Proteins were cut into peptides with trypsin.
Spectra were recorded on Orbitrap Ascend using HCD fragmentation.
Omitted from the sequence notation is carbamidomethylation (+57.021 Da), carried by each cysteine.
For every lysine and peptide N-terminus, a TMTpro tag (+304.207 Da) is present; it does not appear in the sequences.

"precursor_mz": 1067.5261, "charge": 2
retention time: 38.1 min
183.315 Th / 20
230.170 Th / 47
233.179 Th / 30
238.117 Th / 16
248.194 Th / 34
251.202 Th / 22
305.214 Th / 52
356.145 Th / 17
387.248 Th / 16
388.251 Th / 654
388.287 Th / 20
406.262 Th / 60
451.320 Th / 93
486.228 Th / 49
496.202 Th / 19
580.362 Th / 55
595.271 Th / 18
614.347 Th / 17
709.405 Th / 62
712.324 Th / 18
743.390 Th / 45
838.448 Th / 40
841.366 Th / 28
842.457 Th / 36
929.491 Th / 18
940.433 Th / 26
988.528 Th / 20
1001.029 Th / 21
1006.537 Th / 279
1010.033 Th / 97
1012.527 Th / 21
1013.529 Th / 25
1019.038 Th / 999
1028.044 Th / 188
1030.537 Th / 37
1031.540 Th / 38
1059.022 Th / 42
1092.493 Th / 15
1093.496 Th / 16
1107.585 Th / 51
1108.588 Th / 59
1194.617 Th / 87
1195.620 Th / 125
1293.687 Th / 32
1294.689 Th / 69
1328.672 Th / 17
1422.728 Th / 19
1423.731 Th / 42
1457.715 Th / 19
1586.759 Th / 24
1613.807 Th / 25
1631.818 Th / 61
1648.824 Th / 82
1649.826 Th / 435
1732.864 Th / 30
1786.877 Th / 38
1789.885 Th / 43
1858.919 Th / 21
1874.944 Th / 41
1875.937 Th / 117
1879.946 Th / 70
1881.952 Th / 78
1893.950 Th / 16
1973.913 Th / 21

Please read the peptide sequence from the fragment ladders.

Given a precursor m/z of 1067.5261 and a charge of 2+, the neutral mass equals 2133.038 Da.

y ladder as read from the C-terminus, with water plus a proton (19.018) as the base:
y1 451.320: +432.302 = K(+304.21)
y2 580.362: +129.042 = E
y3 709.405: +129.043 = E
y4 838.448: +129.043 = E
y6 1006.537: +168.089 = a gap, perhaps A + P
y7 1107.585: +101.048 = T
y8 1194.617: +87.032 = S
y9 1293.687: +99.070 = V
y10 1422.728: +129.041 = E
y12 1648.824: +226.096 = a gap, perhaps E + P
Remaining mass between the last y ion and MH+: 485.22 = T(+79.97) with the terminal +304.21

Starting from a proton (1.007), the b series reads from the N-terminus:
b1 486.228: +485.221 = T(+79.97) with the terminal +304.21
b3 712.324: +226.096 = a gap, perhaps E + P
b4 841.366: +129.042 = E
b5 940.433: +99.067 = V

Result: T[Phospho]<226.096>EVST<168.089>EEEK, incomplete where a mass is shown.

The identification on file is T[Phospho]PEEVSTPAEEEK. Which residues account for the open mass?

226.096: PE, 226.095 by calculation
168.089: PA, 168.090 by calculation
The whole peptide comes to 2133.038 Da, against 2133.038 measured.

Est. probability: 0.99
Ions assigned:
- 451.32: y1
- 580.36: y2
- 709.41: y3
- 838.45: y4
- 1006.54: y6
- 1107.59: y7
- 1194.62: y8
- 1293.69: y9
- 1422.73: y10
- 1648.82: y12
- 486.23: b1
- 712.32: b3
- 841.37: b4
- 940.43: b5
- 988.53: y6-H2O
- 614.35: b3-H3PO4
- 743.39: b4-H3PO4
- 842.46: b5-H3PO4
- 929.49: b6-H3PO4
- 1030.54: b7-H3PO4
- 1059.02: p-NH3²⁺
- 356.15: int(PEE)
- 305.21: intact tag
- 1031.54: b7-H3PO4+i
- 1108.59: y7+i
- 1195.62: y8+i